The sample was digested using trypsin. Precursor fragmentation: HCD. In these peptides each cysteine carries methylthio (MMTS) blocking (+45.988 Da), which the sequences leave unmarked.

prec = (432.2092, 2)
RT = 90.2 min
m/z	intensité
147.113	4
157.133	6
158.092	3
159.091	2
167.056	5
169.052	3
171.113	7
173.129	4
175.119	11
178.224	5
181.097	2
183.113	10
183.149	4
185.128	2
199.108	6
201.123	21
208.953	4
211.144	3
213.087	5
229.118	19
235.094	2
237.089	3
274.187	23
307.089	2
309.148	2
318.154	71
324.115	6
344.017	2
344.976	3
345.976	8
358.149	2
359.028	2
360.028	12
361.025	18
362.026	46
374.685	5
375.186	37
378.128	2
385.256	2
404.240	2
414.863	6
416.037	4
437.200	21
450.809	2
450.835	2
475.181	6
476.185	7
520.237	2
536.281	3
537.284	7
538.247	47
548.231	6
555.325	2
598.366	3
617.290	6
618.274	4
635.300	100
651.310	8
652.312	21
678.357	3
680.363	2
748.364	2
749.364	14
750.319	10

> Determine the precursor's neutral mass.
With 1.00728 as the proton mass, (m/z − 1.00728) × 2 = 862.404 Da.

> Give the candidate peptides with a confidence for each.
IDPTLCR
Est. probability: 0.99

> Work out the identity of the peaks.
175.119  y1
324.115  y2
437.200  y3
538.247  y4
635.300  y5
318.154  y5²⁺
229.118  b2
158.092  y1-NH3
307.089  y2-NH3
520.237  y4-H2O
617.290  y5-H2O
618.274  y5-NH3
309.148  y5-H2O²⁺
201.123  a2
171.113  PT-CO internal
181.097  PT-H2O internal
199.108  PT internal
213.087  DP internal